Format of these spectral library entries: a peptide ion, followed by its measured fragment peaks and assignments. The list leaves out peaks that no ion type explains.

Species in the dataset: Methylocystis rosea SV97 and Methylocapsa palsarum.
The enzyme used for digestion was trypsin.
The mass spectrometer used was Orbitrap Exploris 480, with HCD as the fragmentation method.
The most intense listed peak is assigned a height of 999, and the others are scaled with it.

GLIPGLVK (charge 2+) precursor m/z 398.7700
86.097 999 imm. L/I
129.103 19 y1-H2O
130.087 12 y1-NH3
143.119 424 a2
147.113 36 y1
155.082 49 internal-PG
171.114 178 b2
246.183 70 y2
257.175 136 y5²⁺
268.167 215 internal-IPG
284.198 44 b3
313.717 36 y6²⁺
353.257 16 a4
359.268 21 y3
367.236 141 internal-PGLV
381.253 13 b4
416.290 56 y4
513.342 807 y5
626.427 190 y6
Match confidence: 0.99

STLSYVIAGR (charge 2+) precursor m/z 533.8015
136.076 149 imm. Y
161.093 186 a2
171.078 115 b2-H2O
173.130 39 internal-LS-CO
175.120 95 y1
187.144 86 internal-TL-CO
189.088 284 b2
201.124 84 internal-LS
215.141 35 internal-TL
232.142 83 y2
235.146 33 internal-YV-CO
263.140 31 internal-YV
284.163 275 b3-H2O
286.155 52 y3-NH3
302.173 39 b3
303.180 171 y3
346.179 41 internal-LSY-H2O
350.170 27 internal-SYV
364.189 34 internal-LSY
371.194 105 b4-H2O
374.216 28 y7-H2O²⁺
389.207 52 b4
416.263 320 y4
515.333 455 y5
678.398 436 y6
765.429 999 y7
878.513 382 y8
Match confidence: 0.99

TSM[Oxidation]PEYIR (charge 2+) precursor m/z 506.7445
136.077 12 imm. Y
161.093 92 a2
171.077 15 b2-H2O
175.120 62 y1
189.088 72 b2
227.104 15 internal-PE
235.076 38 internal-SM[Oxidation]
272.126 20 b3-CH4SO
288.205 21 y2
318.113 48 b3-H2O
336.126 36 b3
339.186 83 y5²⁺
380.705 123 y6-CH4SO²⁺
390.167 20 internal-PEY
403.698 21 y6-H2O²⁺
412.704 100 y6²⁺
434.243 11 y3-NH3
451.268 67 y3
474.746 139 precursor-CH4SO²⁺
580.312 45 y4
660.339 36 y5-NH3
677.365 999 y5
760.403 60 y6-CH4SO
824.401 85 y6
847.437 11 y7-CH4SO
911.436 16 y7
Match confidence: 0.99